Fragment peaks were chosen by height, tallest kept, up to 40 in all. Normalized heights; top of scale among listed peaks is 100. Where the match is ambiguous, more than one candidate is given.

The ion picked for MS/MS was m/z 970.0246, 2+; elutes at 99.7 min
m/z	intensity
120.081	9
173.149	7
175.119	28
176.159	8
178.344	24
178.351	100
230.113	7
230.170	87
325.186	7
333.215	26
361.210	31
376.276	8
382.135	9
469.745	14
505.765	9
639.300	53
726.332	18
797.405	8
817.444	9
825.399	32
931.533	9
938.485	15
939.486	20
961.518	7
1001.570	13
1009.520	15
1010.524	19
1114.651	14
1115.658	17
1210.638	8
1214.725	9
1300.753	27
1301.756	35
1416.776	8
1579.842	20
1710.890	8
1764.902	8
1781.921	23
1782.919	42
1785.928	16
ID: (tmt)-MYDSVLALSAALQATR (firm)
Modifications: a TMT 6/10/11-plex tag on the N-terminus
Molecular formula: C82[13C]4H144N21[15N]O26S
Monoisotopic mass: 1938.0447 Da
Mass error: -5.2 ppm
Matched intensity: 56%
Protein: Claudin-7 (CLDN7, O95471)
Position in protein: 66-81
Explained peaks: 175.119 is y1 | 230.113 is int SAA | 230.170 is cleaved tag | 333.215 is a1 | 361.210 is b1 | 639.300 is b3 | 726.332 is b4 | 797.405 is a5 | 817.444 is y8 | 825.399 is b5 | 938.485 is b6 | 961.518 is prec-NH3++ | 1001.570 is y10 | 1009.520 is b7 | 1010.524 is b7 M+1 | 1114.651 is y11 | 1115.658 is y11 M+1 | 1300.753 is y13 | 1301.756 is y13 M+1

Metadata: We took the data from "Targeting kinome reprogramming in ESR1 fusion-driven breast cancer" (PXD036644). The study covers Homo sapiens and Mus musculus. Sample conditions: material: patient-derived xenograft tumor; clinical group: ER-positive breast cancer; fraction: 05. Proteolysis was carried out with trypsin. These are HCD spectra acquired on LTQ Orbitrap.